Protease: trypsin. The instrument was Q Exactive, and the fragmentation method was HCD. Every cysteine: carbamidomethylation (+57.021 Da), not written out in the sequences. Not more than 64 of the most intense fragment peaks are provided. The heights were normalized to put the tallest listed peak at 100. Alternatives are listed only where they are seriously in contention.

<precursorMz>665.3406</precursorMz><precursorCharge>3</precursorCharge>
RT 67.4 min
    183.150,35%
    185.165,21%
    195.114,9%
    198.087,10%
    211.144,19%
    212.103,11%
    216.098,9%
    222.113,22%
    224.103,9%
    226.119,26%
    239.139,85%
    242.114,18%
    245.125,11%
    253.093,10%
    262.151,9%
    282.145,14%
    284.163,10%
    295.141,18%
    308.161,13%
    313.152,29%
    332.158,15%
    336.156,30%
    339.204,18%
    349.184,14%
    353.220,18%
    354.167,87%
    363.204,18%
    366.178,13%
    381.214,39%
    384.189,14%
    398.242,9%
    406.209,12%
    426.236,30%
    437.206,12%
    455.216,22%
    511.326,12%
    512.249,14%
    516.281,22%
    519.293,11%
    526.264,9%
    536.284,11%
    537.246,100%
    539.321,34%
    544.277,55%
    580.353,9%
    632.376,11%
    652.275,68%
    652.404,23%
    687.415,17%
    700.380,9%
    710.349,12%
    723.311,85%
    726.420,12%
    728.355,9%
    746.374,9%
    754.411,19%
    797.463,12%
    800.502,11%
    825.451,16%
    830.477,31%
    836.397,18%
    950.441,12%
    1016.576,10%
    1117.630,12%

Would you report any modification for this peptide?
Negative.

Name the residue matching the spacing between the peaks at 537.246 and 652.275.
Delta = 115.029; match: aspartate (D) (residue mass 115.027).

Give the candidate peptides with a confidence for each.
* SPQLLIYGATNLADGMSSR [confident]

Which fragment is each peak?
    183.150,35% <?>
    185.165,21% <?>
    195.114,9% <?>
    198.087,10% <?>
    211.144,19% <?>
    212.103,11% <?>
    216.098,9% <?>
    222.113,22% <?>
    224.103,9% <?>
    226.119,26% <?>
    239.139,85% <?>
    242.114,18% <?>
    245.125,11% <y2-NH3>
    253.093,10% <?>
    262.151,9% <y2>
    282.145,14% <?>
    284.163,10% <?>
    295.141,18% <b3-H2O>
    308.161,13% <?>
    313.152,29% <b3>
    332.158,15% <y3-NH3>
    336.156,30% <?>
    339.204,18% <int. PQL>
    349.184,14% <y3>
    353.220,18% <?>
    354.167,87% <?>
    363.204,18% <?>
    366.178,13% <?>
    381.214,39% <?>
    384.189,14% <?>
    398.242,9% <a4>
    406.209,12% <?>
    426.236,30% <b4>
    437.206,12% <?>
    455.216,22% <?>
    511.326,12% <a5>
    512.249,14% <?>
    516.281,22% <?>
    519.293,11% <?>
    526.264,9% <?>
    536.284,11% <?>
    537.246,100% <y5>
    539.321,34% <b5>
    544.277,55% <?>
    580.353,9% <?>
    632.376,11% <?>
    652.275,68% <y6>
    652.404,23% <b6>
    687.415,17% <?>
    700.380,9% <?>
    710.349,12% <?>
    723.311,85% <y7>
    726.420,12% <?>
    728.355,9% <y14^2+>
    746.374,9% <?>
    754.411,19% <?>
    797.463,12% <b7-H2O>
    800.502,11% <?>
    825.451,16% <?>
    830.477,31% <?>
    836.397,18% <y8>
    950.441,12% <y9>
    1016.576,10% <?>
    1117.630,12% <?>

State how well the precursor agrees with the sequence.
That is an error of +3.1 ppm, since the calculated m/z is 665.3386.

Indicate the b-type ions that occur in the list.
b3, b4, b5 and b6.

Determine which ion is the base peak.
The peak at m/z 537.246 comes from y5, that is, the last 5 residues (GMSSR), charge 1+.

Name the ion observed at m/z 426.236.
The signal at m/z 426.236 corresponds to b4, namely the first 4 residues (SPQL), charge 1+.